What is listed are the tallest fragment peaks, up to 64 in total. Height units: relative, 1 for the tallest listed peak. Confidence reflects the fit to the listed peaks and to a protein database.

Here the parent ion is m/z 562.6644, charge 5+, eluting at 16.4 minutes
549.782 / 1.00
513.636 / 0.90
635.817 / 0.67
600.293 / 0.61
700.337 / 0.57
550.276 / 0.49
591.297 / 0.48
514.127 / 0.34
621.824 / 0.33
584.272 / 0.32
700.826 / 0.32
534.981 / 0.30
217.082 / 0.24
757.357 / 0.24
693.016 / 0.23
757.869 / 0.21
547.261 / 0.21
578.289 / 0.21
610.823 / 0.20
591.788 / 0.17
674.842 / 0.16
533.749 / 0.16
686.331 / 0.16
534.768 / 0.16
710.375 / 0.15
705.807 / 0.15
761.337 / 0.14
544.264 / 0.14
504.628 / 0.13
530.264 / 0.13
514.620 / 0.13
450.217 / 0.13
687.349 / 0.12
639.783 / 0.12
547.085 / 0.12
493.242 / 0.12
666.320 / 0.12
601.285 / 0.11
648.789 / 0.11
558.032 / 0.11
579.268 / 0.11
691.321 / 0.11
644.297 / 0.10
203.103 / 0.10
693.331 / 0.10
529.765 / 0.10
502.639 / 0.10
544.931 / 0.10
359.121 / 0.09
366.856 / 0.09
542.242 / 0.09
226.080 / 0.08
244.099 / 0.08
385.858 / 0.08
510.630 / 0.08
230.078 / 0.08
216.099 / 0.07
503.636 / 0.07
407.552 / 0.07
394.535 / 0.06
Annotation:
y4 450.22
y5 +E 579.27
y9(2+) 533.75
y10(2+) +T 584.27
y11(2+) +E 648.79
y12(2+) +N 705.81
b9(2+) 549.78
b9(3+) 366.86
b10(2+) +T 600.29
b11(2+) +A 635.82
b12(2+) +E 700.34
b13(2+) +N 757.36
y2-18 217.08
y11-18(2+) 639.78
y13-18(2+) 761.34
b10-18(2+) 591.30
b10-17(2+) 591.79
int. TT 203.10
int. ND 230.08
Peptide matches:
#1 LPSRRMQNDTAENETTEKEEKSES - 0.90
Formula: C111H185N35O48S
Theoretical neutral mass: 2808.2832 Da
Precursor mass error: +0.9 ppm
Matched intensity: 44%
Bond coverage: 9 of 23
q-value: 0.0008
Taxon: Homo sapiens
Observed mass: 2808.286 Da
Order taken from the database: L1-D9, T16-E19, K21-S24

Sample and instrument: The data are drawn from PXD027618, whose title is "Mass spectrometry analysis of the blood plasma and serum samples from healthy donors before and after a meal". Sampled organism(s): Homo sapiens. The sample: material: blood serum; clinical group: healthy; extract: endogenous peptides (below 10 kDa ultrafiltrate, C18 desalted). No protease step here; the peptides were measured undigested. Source instrument: Q Exactive HF.